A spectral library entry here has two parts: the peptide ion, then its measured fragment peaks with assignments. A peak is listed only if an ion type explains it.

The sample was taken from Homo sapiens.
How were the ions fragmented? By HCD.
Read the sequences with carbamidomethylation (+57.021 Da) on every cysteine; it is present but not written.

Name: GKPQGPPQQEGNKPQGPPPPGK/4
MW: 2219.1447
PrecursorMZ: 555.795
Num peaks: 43
101.072 9 imm(Q)
127.087 17 int GP-CO
129.103 100 y1-H2O
147.113 6 y1
155.082 14 int GP
169.098 4 b2-NH3
186.124 30 b2
195.113 6 int PP
226.119 36 b5-NH3++
252.135 3 int GPP
274.646 8 b6-NH3++
283.141 18 int PQG
283.159 4 b6++
283.176 4 b3
301.187 23 y3
323.173 10 b7-NH3++
340.198 3 int NKP
380.194 8 int PQGP
394.209 7 b4-NH3
398.240 27 y4
411.236 8 b4
437.743 8 y9++
451.231 15 b5-NH3
468.256 11 b5
495.294 17 y5
548.282 7 b6-NH3
565.308 12 b6
584.975 7 y17+++
587.322 21 y12++
592.345 13 y6
605.305 7 int PQGPPQ
642.838 12 y13-H2O++
649.368 13 y7
651.843 14 y13++
706.869 10 y14-H2O++
707.361 26 y14-NH3++
715.870 11 y14++
771.390 12 y15-NH3++
790.416 6 b8
828.433 10 y16++
874.479 47 y9
905.470 8 y18++
1173.637 3 y12
Reliability: very high, 99%

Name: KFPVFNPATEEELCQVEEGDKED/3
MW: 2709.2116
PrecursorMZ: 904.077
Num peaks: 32
201.123 33 int VE-CO
229.118 20 int VE
245.076 58 y2-H2O
259.092 24 int EE
276.169 18 b2
283.139 22 int NPA
289.096 38 int CQ
344.196 23 int FPV
391.183 52 y3
430.192 18 int EGDK
458.240 27 int PVFN
557.290 18 b10-H2O++
563.229 75 y5
619.358 21 b5
657.273 27 int PATEEE
674.260 36 y6-H2O
692.272 71 y6
716.380 85 b6-NH3
733.401 73 b6
803.299 40 y7-H2O
821.312 100 y7
887.413 18 b15-NH3++
901.490 32 b8
920.386 73 y8
1002.543 22 b9
1048.445 30 y9
1131.577 31 b10
1190.468 19 y10-H2O
1208.473 87 y10
1260.621 36 b11
1389.674 56 b12
1502.747 47 b13
Reliability: very high, 99%

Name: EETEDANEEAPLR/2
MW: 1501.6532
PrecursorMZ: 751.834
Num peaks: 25
102.055 28 a1
175.119 27 y1
187.071 9 int DA
231.097 93 a2
241.082 30 b2-H2O
244.092 9 int NE
259.092 49 b2
328.114 9 int TED-H2O
342.129 40 b3-H2O
346.124 24 int TED
360.139 13 b3
385.255 100 y3
456.292 68 y4
471.171 12 b4-H2O
585.335 46 y5
586.198 21 b5-H2O
657.239 15 b6-H2O
714.377 47 y6
828.419 68 y7
899.455 57 y8
900.318 10 b8-H2O
997.458 10 y9-NH3
1014.482 79 y9
1143.523 32 y10
1244.573 32 y11
Reliability: very high, 99%

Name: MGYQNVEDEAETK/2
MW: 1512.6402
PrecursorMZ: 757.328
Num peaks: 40
129.102 15 y1-H2O
130.086 6 y1-NH3
136.076 100 imm(Y)
147.113 18 y1
161.074 5 a2
189.069 17 b2
193.097 12 int GY-CO
201.087 7 int EA
221.092 7 int GY
230.150 6 y2-H2O
243.109 7 int QN
245.077 7 int ED
248.160 34 y2
292.129 18 int YQ
316.115 5 int DEA
324.138 4 a3
349.151 9 int GYQ
352.132 19 b3
356.109 4 int EDE-H2O
359.192 14 y3-H2O
374.119 7 int EDE
377.203 12 y3
406.173 4 int YQN
445.156 7 int EDEA
448.240 24 y4
480.190 8 b4
559.273 6 y5-H2O
572.759 8 y10-H2O++
577.208 8 b5-NH3
577.282 18 y5
692.309 26 y6
803.341 13 y7-H2O
821.352 56 y7
920.420 27 y8
1017.435 7 y9-NH3
1034.464 41 y9
1144.511 4 y10-H2O
1145.495 19 y10-NH3
1162.521 9 y10
1382.609 8 y12
Reliability: very high, 99%

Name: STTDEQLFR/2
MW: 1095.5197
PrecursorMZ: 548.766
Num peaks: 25
120.081 7 imm(F)
161.092 32 a2
171.076 15 b2-H2O
175.119 28 y1
189.087 35 b2
217.081 16 int TD
245.076 4 int DE
272.122 13 b3-H2O
322.187 28 y2
387.148 2 b4-H2O
405.163 2 b4
435.270 23 y3
445.720 9 y7-H2O++
446.222 9 y7-H2O++ iso1
454.726 3 y7++
539.760 7 p-H2O++
545.317 2 y4-H2O
546.306 4 y4-NH3
563.330 32 y4
674.365 6 y5-H2O
692.371 59 y5
789.389 3 y6-H2O
807.396 65 y6
890.435 3 y7-H2O
908.445 100 y7
Reliability: very high, 99%

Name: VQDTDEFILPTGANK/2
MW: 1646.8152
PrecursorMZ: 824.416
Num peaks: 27
120.081 5 imm(F)
129.066 3 int GA
129.103 14 y1-H2O
130.087 3 y1-NH3
147.113 6 y1
200.140 6 a2
211.107 13 b2-NH3
216.098 3 int QD-CO
217.082 4 int DT
228.134 25 b2
244.092 10 int QD
261.158 11 y2
343.160 13 b3
389.217 4 y4
392.143 3 int DEF
569.299 4 y6-H2O
570.289 6 y6-NH3
587.315 100 y6
700.399 47 y7
813.486 16 y8
835.362 6 b7
948.438 5 b8
960.549 18 y9
1089.593 6 y10
1204.630 6 y11
1305.666 12 y12
1420.687 25 y13
Reliability: very high, 99%